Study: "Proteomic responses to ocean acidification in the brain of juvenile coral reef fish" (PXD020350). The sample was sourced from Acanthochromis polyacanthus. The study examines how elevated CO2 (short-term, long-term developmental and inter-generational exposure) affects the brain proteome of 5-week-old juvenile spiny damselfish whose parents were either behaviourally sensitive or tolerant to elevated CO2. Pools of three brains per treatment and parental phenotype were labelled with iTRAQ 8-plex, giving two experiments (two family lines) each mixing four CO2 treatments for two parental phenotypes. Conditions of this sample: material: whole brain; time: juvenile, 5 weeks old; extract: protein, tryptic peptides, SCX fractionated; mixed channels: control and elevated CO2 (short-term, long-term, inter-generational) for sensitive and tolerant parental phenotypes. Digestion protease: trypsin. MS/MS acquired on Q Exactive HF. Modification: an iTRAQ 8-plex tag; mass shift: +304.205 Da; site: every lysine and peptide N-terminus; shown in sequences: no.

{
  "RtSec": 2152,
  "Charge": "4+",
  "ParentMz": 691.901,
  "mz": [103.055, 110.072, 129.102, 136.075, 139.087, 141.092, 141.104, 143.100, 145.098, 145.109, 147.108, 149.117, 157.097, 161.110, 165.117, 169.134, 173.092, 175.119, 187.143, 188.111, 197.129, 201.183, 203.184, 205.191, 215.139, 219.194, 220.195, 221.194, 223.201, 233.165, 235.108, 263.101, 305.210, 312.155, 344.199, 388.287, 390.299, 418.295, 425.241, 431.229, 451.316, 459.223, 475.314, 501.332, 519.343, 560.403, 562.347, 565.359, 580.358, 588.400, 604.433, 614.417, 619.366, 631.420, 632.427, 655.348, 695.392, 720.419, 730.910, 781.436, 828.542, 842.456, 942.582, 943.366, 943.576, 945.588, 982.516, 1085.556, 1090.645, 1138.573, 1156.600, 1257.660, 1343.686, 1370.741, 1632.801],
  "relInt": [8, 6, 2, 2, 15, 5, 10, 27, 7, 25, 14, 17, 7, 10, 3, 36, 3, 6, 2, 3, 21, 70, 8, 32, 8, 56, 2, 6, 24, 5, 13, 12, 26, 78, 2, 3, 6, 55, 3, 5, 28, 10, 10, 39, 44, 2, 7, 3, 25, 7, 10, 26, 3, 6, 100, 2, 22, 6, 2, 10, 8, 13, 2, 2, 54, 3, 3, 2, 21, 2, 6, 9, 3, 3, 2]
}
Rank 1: ITLPVDFITADKFDEK
Assignment confidence: 0.99
Other possibilities: nothing close
Modifications: only the fixed ones; Molecular formula: C107[13C]21H206N27[15N]3O36; Backbone bonds with an ion: 12 of 15; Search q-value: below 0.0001; Residues whose order the peaks leave open: P4-V5, A10-K12
Peak assignments: 145.098 internal TA-CO | 169.134 internal PV-CO | 173.092 internal TA | 187.143 internal TL-CO | 197.129 internal PV | 215.139 internal TL | 235.108 internal DF-CO | 263.101 internal DF | 305.210 cleaved tag | 312.155 internal PVD | 390.299 a1 | 418.295 b1 | 425.241 internal LPVD | 451.316 y1 | 459.223 internal PVDF | 501.332 b2-H2O | 519.343 b2 | 562.347 y2-H2O | 580.358 y2 | 604.433 a3 | 614.417 b3-H2O | 619.366 internal ADK | 632.427 b3 | 695.392 y3 | 720.419 internal TADK | 730.910 y7 2+ | 781.436 y8 2+ | 828.542 b5 | 842.456 y4 | 943.576 b6 | 1090.645 b7